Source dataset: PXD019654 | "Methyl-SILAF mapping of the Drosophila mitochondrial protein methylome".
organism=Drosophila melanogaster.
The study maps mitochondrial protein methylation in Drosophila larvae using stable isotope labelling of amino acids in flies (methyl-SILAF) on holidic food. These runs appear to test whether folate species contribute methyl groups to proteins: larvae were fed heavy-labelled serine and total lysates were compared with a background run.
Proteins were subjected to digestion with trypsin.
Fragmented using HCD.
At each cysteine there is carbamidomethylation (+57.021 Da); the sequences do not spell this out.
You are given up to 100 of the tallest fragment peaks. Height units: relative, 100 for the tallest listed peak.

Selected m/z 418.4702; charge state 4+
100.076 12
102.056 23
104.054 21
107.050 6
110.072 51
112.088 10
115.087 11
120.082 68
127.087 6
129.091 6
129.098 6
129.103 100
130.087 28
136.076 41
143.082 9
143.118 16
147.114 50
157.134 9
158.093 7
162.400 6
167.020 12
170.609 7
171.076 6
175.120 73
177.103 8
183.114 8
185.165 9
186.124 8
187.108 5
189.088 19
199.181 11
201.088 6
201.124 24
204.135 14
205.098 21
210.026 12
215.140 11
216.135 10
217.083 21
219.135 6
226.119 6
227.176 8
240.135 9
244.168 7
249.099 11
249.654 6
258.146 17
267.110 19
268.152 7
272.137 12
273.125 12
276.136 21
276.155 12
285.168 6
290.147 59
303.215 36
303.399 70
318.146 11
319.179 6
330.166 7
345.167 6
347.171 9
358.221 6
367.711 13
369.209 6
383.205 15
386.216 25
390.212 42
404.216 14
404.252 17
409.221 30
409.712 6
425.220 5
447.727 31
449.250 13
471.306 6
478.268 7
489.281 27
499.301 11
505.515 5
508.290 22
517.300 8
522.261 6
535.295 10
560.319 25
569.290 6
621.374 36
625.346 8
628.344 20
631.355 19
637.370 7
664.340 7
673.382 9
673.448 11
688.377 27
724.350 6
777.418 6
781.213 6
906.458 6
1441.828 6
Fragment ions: 147.114 (y1 +K), 276.155 (y2 +E), 404.252 (y3 +K), 535.295 (y4 +M), 268.152 (y4²⁺), 664.340 (y5 +E), 777.418 (y6 +I), 906.458 (y7 +E), 522.261 (y8²⁺ +H), 285.168 (b2 +RQ), 386.216 (b3 +T), 499.301 (b4 +I), 628.344 (b5 +E), 383.205 (b6²⁺ +H), 447.727 (b7²⁺ +E), 129.103 (y1-H2O), 130.087 (y1-NH3), 258.146 (y2-H2O), 358.221 (a3), 471.306 (a4), 102.056 (Imm-E), 104.054 (Imm-M), 110.072 (Imm-H), 112.088 (Imm-R-NH3)
ID: RQTIEHEIEMKEK (0.99)
Modified residues: none; Chemical formula: C70H119N21O24S; Calculated monoisotopic mass: 1669.8458 Da; Mass error: +3.5 ppm; Share of listed intensity explained: 29%; Backbone bonds with an ion: 11 of 12; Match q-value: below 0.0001; Organism: Drosophila melanogaster; Observed mass: 1669.852 Da